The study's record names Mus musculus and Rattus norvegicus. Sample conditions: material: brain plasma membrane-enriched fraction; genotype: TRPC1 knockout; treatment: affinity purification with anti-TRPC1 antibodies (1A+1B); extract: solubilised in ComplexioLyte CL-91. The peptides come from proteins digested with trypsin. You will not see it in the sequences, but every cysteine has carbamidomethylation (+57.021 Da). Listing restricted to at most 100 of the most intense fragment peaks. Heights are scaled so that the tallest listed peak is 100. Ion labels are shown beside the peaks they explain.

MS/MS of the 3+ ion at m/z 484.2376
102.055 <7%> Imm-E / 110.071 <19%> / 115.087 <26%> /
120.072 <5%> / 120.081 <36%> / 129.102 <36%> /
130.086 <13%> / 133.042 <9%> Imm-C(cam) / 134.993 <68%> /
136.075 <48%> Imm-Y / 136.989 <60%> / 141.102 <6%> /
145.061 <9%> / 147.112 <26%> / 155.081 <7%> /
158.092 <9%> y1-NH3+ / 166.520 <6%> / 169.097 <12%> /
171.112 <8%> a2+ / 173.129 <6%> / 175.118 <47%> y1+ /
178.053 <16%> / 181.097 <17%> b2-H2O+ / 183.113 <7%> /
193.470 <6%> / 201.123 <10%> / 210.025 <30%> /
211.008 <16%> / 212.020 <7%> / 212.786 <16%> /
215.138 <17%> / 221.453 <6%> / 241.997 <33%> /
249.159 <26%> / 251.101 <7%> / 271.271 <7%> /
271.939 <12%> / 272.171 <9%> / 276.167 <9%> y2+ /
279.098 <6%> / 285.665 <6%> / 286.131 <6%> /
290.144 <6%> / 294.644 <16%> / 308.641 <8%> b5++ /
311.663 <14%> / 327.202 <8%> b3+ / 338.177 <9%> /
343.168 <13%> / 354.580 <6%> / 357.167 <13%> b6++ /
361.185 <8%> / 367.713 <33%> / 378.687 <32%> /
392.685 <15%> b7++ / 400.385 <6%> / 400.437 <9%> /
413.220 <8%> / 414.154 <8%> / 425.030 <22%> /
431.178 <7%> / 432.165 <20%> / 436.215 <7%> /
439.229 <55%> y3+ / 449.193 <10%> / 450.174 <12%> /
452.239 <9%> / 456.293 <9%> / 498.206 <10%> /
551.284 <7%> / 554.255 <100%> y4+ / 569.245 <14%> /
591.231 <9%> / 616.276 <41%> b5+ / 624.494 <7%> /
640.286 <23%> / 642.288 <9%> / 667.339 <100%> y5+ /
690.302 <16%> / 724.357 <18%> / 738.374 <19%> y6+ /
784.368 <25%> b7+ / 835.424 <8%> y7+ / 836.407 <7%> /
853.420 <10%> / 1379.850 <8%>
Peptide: TPKECPAIDYTR 99%
Calculated monoisotopic mass: 1449.6922 Da | Share of listed intensity explained: 36% | Bonds covered: 8 of 11 | Neutral mass: 1449.691 Da | Residues the ladder does not order: T1-K3, E4-C5